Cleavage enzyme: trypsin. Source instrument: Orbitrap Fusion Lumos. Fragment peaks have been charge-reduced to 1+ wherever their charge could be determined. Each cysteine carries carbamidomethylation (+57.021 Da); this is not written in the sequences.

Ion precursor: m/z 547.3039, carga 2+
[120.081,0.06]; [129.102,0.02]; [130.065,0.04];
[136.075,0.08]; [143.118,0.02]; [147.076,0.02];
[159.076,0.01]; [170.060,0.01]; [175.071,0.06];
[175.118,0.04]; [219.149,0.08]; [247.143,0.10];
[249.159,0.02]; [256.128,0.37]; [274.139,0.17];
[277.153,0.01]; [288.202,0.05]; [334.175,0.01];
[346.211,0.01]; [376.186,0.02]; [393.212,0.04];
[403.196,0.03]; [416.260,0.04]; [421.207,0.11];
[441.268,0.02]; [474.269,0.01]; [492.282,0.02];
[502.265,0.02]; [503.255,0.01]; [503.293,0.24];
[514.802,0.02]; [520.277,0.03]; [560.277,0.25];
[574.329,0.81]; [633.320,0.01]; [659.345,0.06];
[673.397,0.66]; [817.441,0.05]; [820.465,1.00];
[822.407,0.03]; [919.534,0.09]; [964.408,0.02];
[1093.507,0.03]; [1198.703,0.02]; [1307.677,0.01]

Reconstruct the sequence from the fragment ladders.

The precursor, m/z 547.3039 with charge state 2+, has neutral mass 1092.593 Da.

y ladder (C-terminus first), start = water + proton (19.018):
y1 175.118: +156.100 = R
y2 288.202: +113.084 = L/I
y3 416.260: +128.058 = Q
y4 503.293: +87.033 = S
y5 574.329: +71.036 = A
y6 673.397: +99.068 = V
y7 820.465: +147.068 = F
y8 919.534: +99.069 = V
What is left from the last y ion to MH+: 174.07 = perhaps S + S

Series: b; read from: N-terminus; start: a proton (1.007):
b2 175.071: +174.064 = perhaps S + S
b3 274.139: +99.068 = V
b4 421.207: +147.068 = F
b5 520.277: +99.070 = V

Reading, N- to C-terminus: <gap 174.064>VFVASQLR (unresolved stretches are given as masses). L is written for L/I.

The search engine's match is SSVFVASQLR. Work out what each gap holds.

SS accounts for the 174.064 gap (calc. 174.064).
Its calculated mass is 1092.593 Da, and the precursor gives 1092.593.

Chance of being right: 99%
Peaks accounted for: imm(F) 120.08, a2 147.08, internal-AS 159.08, b2 175.07, y1 175.12, internal-VF-CO 219.15, internal-VF 247.14, b3-H2O 256.13, b3 274.14, y2 288.20, internal-SVF 334.18, internal-VFV 346.21, a4 393.21, b4-H2O 403.20, y3 416.26, b4 421.21, a5 492.28, b5-H2O 502.27, y4 503.29, b5 520.28, y5 574.33, y6 673.40, y7 820.47, y8 919.53